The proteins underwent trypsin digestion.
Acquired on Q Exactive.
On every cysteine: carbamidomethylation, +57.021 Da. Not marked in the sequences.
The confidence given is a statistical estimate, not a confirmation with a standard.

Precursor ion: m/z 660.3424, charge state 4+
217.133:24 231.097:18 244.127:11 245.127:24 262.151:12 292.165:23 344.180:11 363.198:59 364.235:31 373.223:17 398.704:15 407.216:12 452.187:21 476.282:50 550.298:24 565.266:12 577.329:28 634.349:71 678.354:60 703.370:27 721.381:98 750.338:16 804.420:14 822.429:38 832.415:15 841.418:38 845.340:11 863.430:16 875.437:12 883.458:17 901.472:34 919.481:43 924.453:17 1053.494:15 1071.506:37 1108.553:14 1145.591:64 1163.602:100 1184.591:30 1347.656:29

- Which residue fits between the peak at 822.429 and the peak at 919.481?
  Taking the difference yields 97.052, in agreement with proline (P), residue mass 97.053.

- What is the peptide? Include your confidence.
  ILHGEQYTELYKPFPTSGTLTSR - secure, 99%

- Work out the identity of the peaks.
  217.133 -> internal PF-CO, 231.097 -> internal TE, 245.127 -> internal PF, 262.151 -> y2, 292.165 -> internal YK, 344.180 -> internal TEL, 363.198 -> y3, 364.235 -> b3, 373.223 -> internal KPF, 452.187 -> internal HGEQ, 476.282 -> y4, 550.298 -> b5, 577.329 -> y5, 634.349 -> y6, 678.354 -> b6, 703.370 -> y7-H2O, 721.381 -> y7, 804.420 -> y8-H2O, 822.429 -> y8, 841.418 -> b7, 901.472 -> y9-H2O, 919.481 -> y9, 924.453 -> b8-H2O, 1053.494 -> b9-H2O, 1071.506 -> b9, 1145.591 -> y11-H2O, 1163.602 -> y11, 1184.591 -> b10, 1347.656 -> b11

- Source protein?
  Peroxisomal multifunctional enzyme type 2 (MEDL_66779, A0A8S3VDI8), residues 395 to 417 (other genes whose proteins hold it: 1).

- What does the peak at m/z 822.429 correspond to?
  m/z 822.429 = y8; the last 8 residues (TSGTLTSR), charge 1+.

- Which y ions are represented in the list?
  y2, y3, y4, y5, y6, y7, y8, y9 and y11.

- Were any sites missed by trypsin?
  No.